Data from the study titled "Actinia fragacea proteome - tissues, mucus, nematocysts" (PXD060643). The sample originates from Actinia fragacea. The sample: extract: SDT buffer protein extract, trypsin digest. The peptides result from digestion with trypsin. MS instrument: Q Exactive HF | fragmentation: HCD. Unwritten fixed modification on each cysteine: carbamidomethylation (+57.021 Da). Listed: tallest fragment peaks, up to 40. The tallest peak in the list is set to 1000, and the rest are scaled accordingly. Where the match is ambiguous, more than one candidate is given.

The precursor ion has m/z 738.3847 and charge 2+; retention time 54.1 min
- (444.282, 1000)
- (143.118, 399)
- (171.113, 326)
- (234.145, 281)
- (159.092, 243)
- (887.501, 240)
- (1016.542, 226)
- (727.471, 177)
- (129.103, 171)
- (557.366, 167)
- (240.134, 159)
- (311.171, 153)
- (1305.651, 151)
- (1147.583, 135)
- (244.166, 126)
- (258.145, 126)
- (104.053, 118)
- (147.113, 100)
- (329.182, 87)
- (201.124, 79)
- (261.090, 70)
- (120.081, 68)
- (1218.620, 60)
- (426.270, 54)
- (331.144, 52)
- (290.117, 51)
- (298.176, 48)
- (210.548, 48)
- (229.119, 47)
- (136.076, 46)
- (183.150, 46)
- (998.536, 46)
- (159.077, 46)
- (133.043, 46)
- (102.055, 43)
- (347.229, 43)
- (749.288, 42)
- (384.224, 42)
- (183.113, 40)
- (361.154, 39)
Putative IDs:
1. AVSAMECGLLPISK [0.99]
Modifications: only the fixed ones | Mass error: +1.7 ppm | Cleavages seen: 11 of 13 | Order not shown by the fragments: A1-V2, G8-L9
Annotation: y1 (147.113); y2 (234.145); y3 (347.229); y4 (444.282); y5 (557.366); y7 (727.471); y8 (887.501); y9 (1016.542); y10 (1147.583); y11 (1218.620); y12 (1305.651); b2 (171.113); b3 (258.145); b4 (329.182); b7 (749.288); y1-H2O (129.103); y4-H2O (426.270); y9-H2O (998.536); b3-H2O (240.134); b4-H2O (311.171); a2 (143.118); internal SA (159.077); internal IS-H2O (183.113); internal IS (201.124); internal ME (261.090); internal SAM (290.117); internal PIS (298.176); internal CGL (331.144); immonium E (102.055); immonium M (104.053); immonium C(cam) (133.043)